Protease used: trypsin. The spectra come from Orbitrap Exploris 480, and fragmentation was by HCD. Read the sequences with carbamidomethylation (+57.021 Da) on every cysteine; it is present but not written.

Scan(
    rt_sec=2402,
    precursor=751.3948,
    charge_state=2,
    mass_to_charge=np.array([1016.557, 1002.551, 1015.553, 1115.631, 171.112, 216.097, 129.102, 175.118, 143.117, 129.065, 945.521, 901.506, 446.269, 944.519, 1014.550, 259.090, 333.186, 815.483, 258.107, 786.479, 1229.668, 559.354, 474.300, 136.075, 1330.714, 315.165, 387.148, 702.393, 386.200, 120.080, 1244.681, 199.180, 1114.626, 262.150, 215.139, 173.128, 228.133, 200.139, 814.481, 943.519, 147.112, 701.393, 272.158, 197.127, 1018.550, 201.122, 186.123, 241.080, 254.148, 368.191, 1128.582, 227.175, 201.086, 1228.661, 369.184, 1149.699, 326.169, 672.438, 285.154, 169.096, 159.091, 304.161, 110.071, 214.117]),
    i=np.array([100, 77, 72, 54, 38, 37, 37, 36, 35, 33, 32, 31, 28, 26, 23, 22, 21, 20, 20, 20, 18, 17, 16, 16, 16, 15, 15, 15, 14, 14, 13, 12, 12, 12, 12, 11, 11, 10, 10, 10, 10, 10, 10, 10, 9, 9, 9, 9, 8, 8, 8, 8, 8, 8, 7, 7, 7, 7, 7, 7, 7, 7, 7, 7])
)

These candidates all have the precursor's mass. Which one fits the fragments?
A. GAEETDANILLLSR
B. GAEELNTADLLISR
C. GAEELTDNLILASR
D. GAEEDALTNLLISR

Best fit: C
Ion types: b and y; matched: 7 for A, 8 for B, 14 for C and 7 for D.

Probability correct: 99%
Fragment matches: 175.12 (y1+) | 262.15 (y2+) | 333.19 (y3+) | 446.27 (y4+) | 559.35 (y5+) | 672.44 (y6+) | 786.48 (y7+) | 901.51 (y8+) | 1002.55 (y9+) | 1115.63 (y10+) | 1244.68 (y11+) | 129.07 (b2+) | 258.11 (b3+) | 387.15 (b4+) | 254.15 (internal LAS-H2O) | 272.16 (internal LAS)